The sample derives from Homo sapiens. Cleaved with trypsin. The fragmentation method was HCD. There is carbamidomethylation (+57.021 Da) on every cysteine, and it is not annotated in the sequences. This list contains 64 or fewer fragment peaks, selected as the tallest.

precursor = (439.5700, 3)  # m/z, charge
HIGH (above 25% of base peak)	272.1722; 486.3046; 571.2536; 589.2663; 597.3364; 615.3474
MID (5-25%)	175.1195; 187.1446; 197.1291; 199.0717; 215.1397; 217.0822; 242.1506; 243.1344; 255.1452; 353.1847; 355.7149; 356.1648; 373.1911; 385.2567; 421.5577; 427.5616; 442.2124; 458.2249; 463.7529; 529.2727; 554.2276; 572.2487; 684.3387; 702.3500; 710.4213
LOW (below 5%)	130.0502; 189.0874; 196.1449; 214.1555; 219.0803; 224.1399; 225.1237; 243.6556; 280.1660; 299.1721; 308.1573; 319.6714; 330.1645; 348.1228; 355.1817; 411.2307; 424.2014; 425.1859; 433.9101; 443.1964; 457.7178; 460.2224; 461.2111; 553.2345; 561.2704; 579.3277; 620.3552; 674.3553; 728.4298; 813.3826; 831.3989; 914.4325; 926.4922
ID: QLMSELETLPR
Confidence: secure, 99%
Lower-ranked matches: none found
PTMs: none; Chemical formula: C56H97N15O19S; Protein match: Coiled-coil domain-containing protein 22 (CCDC22, O60826); Location: 476-486; Order not shown by the fragments: Q1-L2
What each peak is: y1 175.1195; internal-TL-CO 187.1446; internal-SE-CO 189.0874; internal-TL-H2O 197.1291; internal-SE-H2O 199.0717; a2 214.1555; internal-TL 215.1397; internal-SE 217.0822; internal-MS 219.0803; b2-H2O 224.1399; b2-NH3 225.1237; b2 242.1506; internal-EL 243.1344; y4^2 243.6556; y2-NH3 255.1452; y2 272.1722; y5-H2O^2 299.1721; internal-SEL 330.1645; internal-MSE 348.1228; b3-H2O 355.1817; y6-H2O^2 355.7149; b3-NH3 356.1648; b3 373.1911; y3 385.2567; b4-H2O 442.2124; b4-NH3 443.1964; b4 460.2224; internal-LMSE 461.2111; y8-H2O^2 463.7529; y4 486.3046; y9-H2O^2 529.2727; a5 561.2704; b5-H2O 571.2536; b5 589.2663; y5-H2O 597.3364; y5 615.3474; a6 674.3553; b6-H2O 684.3387; b6 702.3500; y6-H2O 710.4213; y6 728.4298; b7-H2O 813.3826; b7 831.3989; b8-H2O 914.4325; y8-H2O 926.4922